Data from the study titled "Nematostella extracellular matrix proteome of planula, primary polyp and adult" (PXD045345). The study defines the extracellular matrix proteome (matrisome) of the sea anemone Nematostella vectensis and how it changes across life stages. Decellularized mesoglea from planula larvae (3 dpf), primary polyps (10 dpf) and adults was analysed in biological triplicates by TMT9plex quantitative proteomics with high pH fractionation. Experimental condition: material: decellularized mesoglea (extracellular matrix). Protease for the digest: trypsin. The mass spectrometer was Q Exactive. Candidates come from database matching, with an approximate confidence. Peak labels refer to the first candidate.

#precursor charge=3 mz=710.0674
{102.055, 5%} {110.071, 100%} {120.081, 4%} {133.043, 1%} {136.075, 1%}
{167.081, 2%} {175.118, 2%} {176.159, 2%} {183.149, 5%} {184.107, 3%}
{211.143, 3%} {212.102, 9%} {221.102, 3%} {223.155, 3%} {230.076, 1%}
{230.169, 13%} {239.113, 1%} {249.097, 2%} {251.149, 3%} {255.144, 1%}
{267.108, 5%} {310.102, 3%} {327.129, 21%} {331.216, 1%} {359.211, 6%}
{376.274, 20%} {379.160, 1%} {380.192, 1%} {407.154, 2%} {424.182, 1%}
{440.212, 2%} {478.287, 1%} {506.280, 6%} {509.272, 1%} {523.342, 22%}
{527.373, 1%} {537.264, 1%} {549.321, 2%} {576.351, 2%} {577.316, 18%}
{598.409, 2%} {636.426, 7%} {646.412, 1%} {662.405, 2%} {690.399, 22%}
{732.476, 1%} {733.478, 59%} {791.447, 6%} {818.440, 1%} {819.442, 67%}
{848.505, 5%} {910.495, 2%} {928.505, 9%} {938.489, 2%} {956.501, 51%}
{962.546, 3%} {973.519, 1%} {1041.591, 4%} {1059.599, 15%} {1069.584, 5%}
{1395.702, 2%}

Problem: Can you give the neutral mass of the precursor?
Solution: 2127.180 Da, which is the difference m/z − 1.00728 multiplied by 3.

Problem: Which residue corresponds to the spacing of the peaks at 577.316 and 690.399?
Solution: A gap of 113.083 fits leucine or isoleucine (L/I), residue mass 113.084.

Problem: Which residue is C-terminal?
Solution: The residue is lysine (K).

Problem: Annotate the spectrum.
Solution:
376.274  y1+ +K[TMT6plex]
523.342  y2+ +F
636.426  y3+ +L
733.478  y4+ +P
848.505  y5+ +D
962.546  y6+ +N
1059.599  y7+ +P
359.211  b1+ +[TMT6plex]-E
506.280  b2+ +F
577.316  b3+ +A
690.399  b4+ +L
819.442  b5+ +E
956.501  b6+ +H
1069.584  b7+ +L
1395.702  b10+ +PND
1041.591  y7-H2O+
938.489  b6-H2O+
331.216  a1+
478.287  a2+
549.321  a3+
662.405  a4+
791.447  a5+
928.505  a6+
183.149  LP-CO internal
184.107  PN-CO internal
211.143  LP internal
212.102  PN internal
223.155  HL-CO internal
230.076  ND internal
239.113  EH-CO internal
249.097  EH-H2O internal
251.149  HL internal
267.108  EH internal
327.129  PND internal
380.192  LEH internal
424.182  PNDP internal
440.212  LPND internal
537.264  PNDPL internal
102.055  imm E
110.071  imm H
120.081  imm F
230.169  tag ion

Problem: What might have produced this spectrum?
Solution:
1. [TMT6plex]-EFALEHLPNDPLFK[TMT6plex] | 0.99

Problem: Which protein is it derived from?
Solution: Citrate synthase (NEMVEDRAFT_v1g82156, A7RI62), residues 330 to 343.